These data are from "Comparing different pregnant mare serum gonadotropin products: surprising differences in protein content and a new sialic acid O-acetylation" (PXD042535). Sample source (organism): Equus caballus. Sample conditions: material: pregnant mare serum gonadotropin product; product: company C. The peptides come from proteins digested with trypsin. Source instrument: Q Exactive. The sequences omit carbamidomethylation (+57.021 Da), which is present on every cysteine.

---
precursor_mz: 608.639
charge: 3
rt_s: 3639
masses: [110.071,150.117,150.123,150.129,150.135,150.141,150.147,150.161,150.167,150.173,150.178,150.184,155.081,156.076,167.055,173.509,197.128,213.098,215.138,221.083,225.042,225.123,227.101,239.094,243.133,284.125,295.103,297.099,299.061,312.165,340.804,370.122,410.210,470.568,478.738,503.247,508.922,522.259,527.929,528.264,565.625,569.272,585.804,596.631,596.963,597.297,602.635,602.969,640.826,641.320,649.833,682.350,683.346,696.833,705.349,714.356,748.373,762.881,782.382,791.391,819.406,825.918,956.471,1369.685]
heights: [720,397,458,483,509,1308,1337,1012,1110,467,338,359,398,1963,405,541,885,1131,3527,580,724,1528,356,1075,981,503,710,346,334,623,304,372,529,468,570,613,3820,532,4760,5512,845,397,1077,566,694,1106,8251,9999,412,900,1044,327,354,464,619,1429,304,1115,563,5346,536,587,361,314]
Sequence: ELGPEQLTHHLQEVGH
P(correct): 0.99
Competing matches: none close
Mods: none
Formula: C79H122N24O26
Calculated mass: 1822.8962 Da
Bonds covered: 13 of 15
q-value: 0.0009
From protein: Extracellular matrix protein 1 (ECM1, F6QYS3)
Location: 32-47
Organism: Equus caballus
Precursor neutral mass: 1822.895 Da
Cleavage: one end was not made by the enzyme
Assigned peaks: imm H at 110.07; int(GP) at 155.08; y1 at 156.08; y2 at 213.10; a2 at 215.14; b2-H2O at 225.12; int(PE) at 227.10; b2 at 243.13; int(GPE) at 284.13; y3 at 312.17; y7++ at 410.21; y8++ at 478.74; b9++ at 503.25; y13+++ at 508.92; y14+++ at 527.93; y14+++ isotope at 528.26; y15+++ at 565.63; y5 at 569.27; y10++ at 585.80; parent-H2O+++ at 602.64; parent-NH3+++ at 602.97; y11-H2O++ at 640.83; y11-NH3++ at 641.32; y11++ at 649.83; y6 at 682.35; b12-H2O++ at 683.35; y12-H2O++ at 705.35; y12++ at 714.36; b13-NH3++ at 748.37; y13++ at 762.88; y14-H2O++ at 782.38; y14++ at 791.39; y7 at 819.41; b15-H2O++ at 825.92; y8 at 956.47